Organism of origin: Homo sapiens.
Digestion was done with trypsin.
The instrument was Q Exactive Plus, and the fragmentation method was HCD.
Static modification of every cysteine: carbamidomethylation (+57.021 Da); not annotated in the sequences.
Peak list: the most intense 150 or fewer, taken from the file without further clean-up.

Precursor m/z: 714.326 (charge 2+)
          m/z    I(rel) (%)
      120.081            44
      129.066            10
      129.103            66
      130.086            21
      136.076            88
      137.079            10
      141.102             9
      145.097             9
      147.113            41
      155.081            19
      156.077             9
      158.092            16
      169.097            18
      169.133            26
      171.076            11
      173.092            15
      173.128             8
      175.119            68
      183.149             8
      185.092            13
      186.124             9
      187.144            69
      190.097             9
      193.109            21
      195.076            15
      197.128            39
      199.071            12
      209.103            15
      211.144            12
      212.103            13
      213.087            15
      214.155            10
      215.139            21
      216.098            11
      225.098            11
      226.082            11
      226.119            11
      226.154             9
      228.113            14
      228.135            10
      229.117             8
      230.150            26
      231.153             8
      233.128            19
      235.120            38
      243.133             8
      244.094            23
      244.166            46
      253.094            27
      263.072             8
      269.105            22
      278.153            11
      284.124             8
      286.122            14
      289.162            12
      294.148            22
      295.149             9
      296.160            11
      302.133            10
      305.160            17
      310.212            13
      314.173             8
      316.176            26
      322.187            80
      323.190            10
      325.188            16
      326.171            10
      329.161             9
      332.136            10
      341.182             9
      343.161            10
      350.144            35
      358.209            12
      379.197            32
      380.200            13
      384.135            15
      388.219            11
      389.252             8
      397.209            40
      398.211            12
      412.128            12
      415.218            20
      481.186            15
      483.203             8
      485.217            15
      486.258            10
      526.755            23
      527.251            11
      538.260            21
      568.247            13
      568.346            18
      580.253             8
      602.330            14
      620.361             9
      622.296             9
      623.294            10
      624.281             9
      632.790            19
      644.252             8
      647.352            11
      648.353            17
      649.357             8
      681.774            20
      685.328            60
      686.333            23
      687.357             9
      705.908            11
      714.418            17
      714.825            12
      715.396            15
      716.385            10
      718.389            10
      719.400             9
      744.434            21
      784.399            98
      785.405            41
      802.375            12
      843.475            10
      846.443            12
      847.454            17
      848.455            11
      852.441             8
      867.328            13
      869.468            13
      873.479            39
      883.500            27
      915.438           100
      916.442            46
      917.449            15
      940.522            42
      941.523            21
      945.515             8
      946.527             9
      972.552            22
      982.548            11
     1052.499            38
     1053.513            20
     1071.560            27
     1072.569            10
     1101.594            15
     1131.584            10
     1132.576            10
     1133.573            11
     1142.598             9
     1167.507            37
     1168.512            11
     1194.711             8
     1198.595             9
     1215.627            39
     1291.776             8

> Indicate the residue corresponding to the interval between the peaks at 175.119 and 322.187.
Difference 147.068, in line with phenylalanine (F) (residue mass 147.068).

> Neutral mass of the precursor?
A neutral mass of 1426.637 Da follows from (m/z − 1.00728) × 2.

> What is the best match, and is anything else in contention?
YPDHMVFSEFR (near certain)

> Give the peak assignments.
120.081 F immonium, 136.076 Y immonium, 137.079 Y immonium iso1, 158.092 y1-NH3, 175.119 y1, 233.128 a2, 305.160 y2-NH3, 322.187 y2, 323.190 y2 iso1, 350.144 int(PDH), 384.135 int(DHM), 481.186 int(PDHM), 483.203 int(DHMV), 526.755 y8 2+, 538.260 y4, 580.253 int(PDHMV), 624.281 y10-NH3 2+, 632.790 y10 2+, 644.252 b5, 685.328 y5, 686.333 y5 iso1, 784.399 y6, 785.405 y6 iso1, 915.438 y7, 916.442 y7 iso1, 917.449 y7 iso2, 1052.499 y8